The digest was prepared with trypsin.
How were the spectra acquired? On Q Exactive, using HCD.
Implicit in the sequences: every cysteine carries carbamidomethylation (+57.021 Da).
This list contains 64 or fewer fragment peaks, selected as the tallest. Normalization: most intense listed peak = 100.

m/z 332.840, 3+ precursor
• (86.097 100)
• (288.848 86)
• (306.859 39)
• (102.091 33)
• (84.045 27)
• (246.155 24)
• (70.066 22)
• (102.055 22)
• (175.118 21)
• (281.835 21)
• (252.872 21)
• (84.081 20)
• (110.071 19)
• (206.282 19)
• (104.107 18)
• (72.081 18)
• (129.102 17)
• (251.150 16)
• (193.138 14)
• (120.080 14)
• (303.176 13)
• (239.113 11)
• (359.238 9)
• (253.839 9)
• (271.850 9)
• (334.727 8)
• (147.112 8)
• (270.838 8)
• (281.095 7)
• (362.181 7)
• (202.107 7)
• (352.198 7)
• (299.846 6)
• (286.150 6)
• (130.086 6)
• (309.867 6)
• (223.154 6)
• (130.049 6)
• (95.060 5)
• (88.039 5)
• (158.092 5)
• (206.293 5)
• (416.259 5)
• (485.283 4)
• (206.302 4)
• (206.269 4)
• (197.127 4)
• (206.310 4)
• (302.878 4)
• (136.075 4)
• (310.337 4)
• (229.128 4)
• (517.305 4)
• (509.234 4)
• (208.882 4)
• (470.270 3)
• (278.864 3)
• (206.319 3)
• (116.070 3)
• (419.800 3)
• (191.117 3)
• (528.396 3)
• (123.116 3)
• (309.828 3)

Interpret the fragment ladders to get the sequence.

Precursor neutral mass is 995.498 Da (m/z 332.840, charge state 3+).

y series, C-terminal end first, starting from the mass of water plus a proton (19.018):
y1 175.118: +156.100 = R
y2 246.155: +71.037 = A
y3 359.238: +113.083 = L/I
Taking the last y ion from MH+ leaves 637.27 = an unread stretch

Starting from a proton (1.007), the b series reads from the N-terminus:
b2 251.150: +250.143 = possibly H + L/I (order not shown)
b4 509.234: +258.084 = a mass that would fit E + E

Between the cleavages of b 509.234 and y 359.238, by the precursor mass: 129.04 = E

Combined: {250.143}{258.084}ELAR. These steps give only the mass of each gap. L is written for L/I.

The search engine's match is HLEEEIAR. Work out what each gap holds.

250.143: HL, 250.143 by calculation
258.084: EE, 258.085 by calculation
Peptide mass: 995.504 Da (calculated).

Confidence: 0.98
Peak assignments:
175.118	y1
246.155	y2
359.238	y3
251.150	b2
509.234	b4
158.092	y1-NH3
229.128	y2-NH3
470.270	y4-H2O
362.181	b3-H2O
223.154	a2
352.198	a3
84.045	E-H2O immonium
86.097	L/I immonium
102.055	E immonium
110.071	H immonium